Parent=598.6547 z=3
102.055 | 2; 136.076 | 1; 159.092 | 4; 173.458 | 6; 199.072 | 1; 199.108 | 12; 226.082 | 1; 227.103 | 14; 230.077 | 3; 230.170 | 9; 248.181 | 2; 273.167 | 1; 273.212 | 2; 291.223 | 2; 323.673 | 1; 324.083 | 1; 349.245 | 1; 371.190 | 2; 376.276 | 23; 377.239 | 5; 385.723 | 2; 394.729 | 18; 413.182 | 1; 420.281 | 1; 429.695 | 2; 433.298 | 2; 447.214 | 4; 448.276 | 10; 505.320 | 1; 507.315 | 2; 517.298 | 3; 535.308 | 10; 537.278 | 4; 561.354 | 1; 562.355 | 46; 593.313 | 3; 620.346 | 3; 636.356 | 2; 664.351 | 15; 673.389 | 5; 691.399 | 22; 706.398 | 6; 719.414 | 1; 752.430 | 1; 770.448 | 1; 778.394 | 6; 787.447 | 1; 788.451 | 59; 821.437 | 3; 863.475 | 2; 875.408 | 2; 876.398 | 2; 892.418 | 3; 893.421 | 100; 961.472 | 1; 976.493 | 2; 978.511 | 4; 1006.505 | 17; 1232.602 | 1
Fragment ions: 102.055 immonium E, 159.092 immonium W, 199.108 PE-CO internal, 227.103 PE internal, 230.077 ND internal, 230.170 cleaved tag, 273.167 y2-NH3++, 349.245 a1, 376.276 y1, 377.239 b1, 385.723 y4-H2O++, 394.729 y4++, 413.182 PEW internal, 420.281 a2, 448.276 b2, 507.315 a3, 517.298 b3-H2O, 535.308 b3, 562.355 y2, 636.356 a4, 664.351 b4, 673.389 y3-H2O, 691.399 y3, 778.394 b5, 788.451 y4, 875.408 b6-H2O, 876.398 b6-NH3, 893.421 b6, 978.511 a7, 1006.505 b7, 1232.602 b9
Sequence: [TMT6plex]-FASENDLPEWK[TMT6plex]
Estimated confidence: 99%
Theoretical neutral mass: 1792.9401 Da; Backbone bonds with an ion: 10 of 10; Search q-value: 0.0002; Taxon: Homo sapiens; Observed mass: 1792.942 Da; Residues whose order the peaks leave open: none

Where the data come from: Organism: Homo sapiens. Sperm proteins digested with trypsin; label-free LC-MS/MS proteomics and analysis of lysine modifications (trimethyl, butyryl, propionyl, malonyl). Recorded for this sample: material: sperm from semen; clinical group: normal. enzyme=trypsin. Note that the data were acquired on Orbitrap Fusion with HCD fragmentation.